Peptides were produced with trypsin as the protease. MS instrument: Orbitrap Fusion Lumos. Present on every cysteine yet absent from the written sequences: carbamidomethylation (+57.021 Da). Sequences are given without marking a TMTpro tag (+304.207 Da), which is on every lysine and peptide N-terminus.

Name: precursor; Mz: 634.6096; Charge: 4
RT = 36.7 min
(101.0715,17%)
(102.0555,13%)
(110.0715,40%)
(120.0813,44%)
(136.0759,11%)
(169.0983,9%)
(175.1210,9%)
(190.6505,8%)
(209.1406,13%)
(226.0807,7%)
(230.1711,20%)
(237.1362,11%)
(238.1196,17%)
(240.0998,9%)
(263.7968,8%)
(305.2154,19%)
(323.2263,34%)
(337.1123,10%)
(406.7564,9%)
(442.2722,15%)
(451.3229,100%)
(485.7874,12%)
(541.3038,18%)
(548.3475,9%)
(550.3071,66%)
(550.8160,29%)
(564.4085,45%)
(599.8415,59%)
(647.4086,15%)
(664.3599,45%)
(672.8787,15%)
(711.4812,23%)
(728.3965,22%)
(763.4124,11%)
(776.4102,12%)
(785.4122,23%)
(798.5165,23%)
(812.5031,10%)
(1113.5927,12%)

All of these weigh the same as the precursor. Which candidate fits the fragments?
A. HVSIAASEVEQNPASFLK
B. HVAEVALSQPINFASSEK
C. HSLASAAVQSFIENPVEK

HVSIAASEVEQNPASFLK, listed as A.

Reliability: near certain
Peaks accounted for: Q immonium = 101.0715, E immonium = 102.0555, H immonium = 110.0715, F immonium = 120.0813, PA internal = 169.0983, cleaved tag = 305.2154, b5^2+ = 406.7564, b1 = 442.2722, y1 = 451.3229, b7^2+ = 485.7874, b8-18^2+ = 541.3038, b8^2+ = 550.3071, y2 = 564.4085, b9^2+ = 599.8415, b10^2+ = 664.3599, y3 = 711.4812, b11^2+ = 728.3965, b12-18^2+ = 776.4102, b12^2+ = 785.4122, y4 = 798.5165, b5 = 812.5031